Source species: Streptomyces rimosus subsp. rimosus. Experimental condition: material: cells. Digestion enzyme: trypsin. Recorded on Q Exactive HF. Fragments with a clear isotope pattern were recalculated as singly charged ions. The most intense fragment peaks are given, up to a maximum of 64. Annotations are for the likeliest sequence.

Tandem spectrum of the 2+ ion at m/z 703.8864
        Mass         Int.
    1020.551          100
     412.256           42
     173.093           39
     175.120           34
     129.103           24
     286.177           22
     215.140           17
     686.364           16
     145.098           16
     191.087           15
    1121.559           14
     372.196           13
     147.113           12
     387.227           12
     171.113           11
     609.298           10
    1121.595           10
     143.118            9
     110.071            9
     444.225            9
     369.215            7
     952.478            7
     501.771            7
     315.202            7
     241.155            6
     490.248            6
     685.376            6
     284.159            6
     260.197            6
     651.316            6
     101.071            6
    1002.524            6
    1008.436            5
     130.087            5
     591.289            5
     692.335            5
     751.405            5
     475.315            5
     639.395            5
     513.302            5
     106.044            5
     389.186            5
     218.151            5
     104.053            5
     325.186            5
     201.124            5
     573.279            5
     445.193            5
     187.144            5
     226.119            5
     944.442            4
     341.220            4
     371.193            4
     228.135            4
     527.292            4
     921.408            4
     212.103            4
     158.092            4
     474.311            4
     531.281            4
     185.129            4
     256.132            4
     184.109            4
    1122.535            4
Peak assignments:
- y10, 1020.551
- y4, 412.256
- b2, 173.093
- y1-H2O, 129.103
- b3, 286.177
- internal LT, 215.140
- a2, 145.098
- y1, 147.113
- b4, 387.227
- internal PATHTT, 609.298
- y11, 1121.595
- immonium H, 110.071
- b4-H2O, 369.215
- y10-H2O(2+), 501.771
- y3, 315.202
- y1-NH3, 130.087
- y7, 751.405
- y5, 513.302
- y2, 218.151
- y2-NH3, 201.124
- internal LT-CO, 187.144
- internal TPAT, 371.193
- internal AL, 185.129
Top hit: TALTPATHTTPPAK
Probability correct: 99%
Mods: none | Theoretical neutral mass: 1405.7565 Da | Error: +1.2 ppm | Matched intensity: 56% | Bonds covered: 9 of 13 | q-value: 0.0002 | Taxon: Streptomyces rimosus | Measured neutral mass: 1405.758 Da | Order not fixed by the main ion series: T1-A2, P5-T7, H8-T9